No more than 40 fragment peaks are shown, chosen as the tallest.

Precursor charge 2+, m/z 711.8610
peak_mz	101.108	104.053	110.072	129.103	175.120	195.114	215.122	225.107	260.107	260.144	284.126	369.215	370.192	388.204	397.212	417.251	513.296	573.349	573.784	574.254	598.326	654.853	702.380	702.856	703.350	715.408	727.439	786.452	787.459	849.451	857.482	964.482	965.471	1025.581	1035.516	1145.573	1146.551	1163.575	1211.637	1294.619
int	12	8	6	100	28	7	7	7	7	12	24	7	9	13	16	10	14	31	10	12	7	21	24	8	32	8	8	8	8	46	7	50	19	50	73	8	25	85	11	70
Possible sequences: {"KMQADFEGVLER": "99%"}
Error: +7.1 ppm
Matched intensity: 58%
Order not shown by the fragments: E7-V9, L10-E11
Assignments: a1 = 101.11; imm(M) = 104.05; y1 = 175.12; int MQ = 260.11; b2 = 260.14; b3-H2O = 370.19; b3 = 388.20; y3 = 417.25; y10-NH3++ = 573.78; y6 = 702.38; precursor-H2O++ = 702.86; precursor-NH3++ = 703.35; y7 = 849.45; y8 = 964.48; y9 = 1035.52; y10-H2O = 1145.57; y10-NH3 = 1146.55; y10 = 1163.58; y11 = 1294.62
Looks chimeric with: IPGEPAAAAQELVR, 2+, precursor 711.39. Ions: b4 = 397.21; y6 = 715.41; y7 = 786.45; y10 = 1025.58; y12 = 1211.64

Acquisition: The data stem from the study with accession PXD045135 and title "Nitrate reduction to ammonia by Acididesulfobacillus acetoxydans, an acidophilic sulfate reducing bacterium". The biological material was derived from Acididesulfobacillus acetoxydans. Experimental condition: strain: DSM 29876; material: cells; medium: anoxic basal medium with glycerol and yeast extract; time: mid-exponential phase; treatment: nitrate as electron acceptor (20 mM nitrate). Proteolysis: trypsin. Acquisition: HCD on Orbitrap Exploris 480.